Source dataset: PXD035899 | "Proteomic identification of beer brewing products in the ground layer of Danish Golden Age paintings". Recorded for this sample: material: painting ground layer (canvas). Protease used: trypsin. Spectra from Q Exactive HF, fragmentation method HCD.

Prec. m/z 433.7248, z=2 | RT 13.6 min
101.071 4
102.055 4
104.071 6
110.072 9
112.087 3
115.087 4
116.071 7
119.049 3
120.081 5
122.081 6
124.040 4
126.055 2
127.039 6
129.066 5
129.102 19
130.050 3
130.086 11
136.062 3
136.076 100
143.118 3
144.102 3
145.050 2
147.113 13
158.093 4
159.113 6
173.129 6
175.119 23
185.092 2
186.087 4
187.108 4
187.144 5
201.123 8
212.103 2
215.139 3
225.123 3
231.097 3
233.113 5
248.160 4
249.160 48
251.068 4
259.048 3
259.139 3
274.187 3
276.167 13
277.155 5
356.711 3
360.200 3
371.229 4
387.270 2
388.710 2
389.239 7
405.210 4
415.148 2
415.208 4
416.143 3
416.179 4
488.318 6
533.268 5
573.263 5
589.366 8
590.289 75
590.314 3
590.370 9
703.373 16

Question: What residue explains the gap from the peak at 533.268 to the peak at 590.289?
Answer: It works out to 57.021, which fits glycine (G) (residue mass 57.021).

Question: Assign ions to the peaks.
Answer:
101.071  imm(Q)
102.055  imm(E)
112.087  imm(R-NH3)
136.076  imm(Y)
158.093  y1-NH3
175.119  y1
186.087  internal GQ
231.097  internal ET
249.160  a2
276.167  y2
277.155  b2
405.210  y3
416.179  internal GQET
533.268  y4
573.263  b5-H2O
590.289  y5
703.373  y6

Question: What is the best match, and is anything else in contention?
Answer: YLGQETR
How sure: near certain, 99%
Not ruled out: none close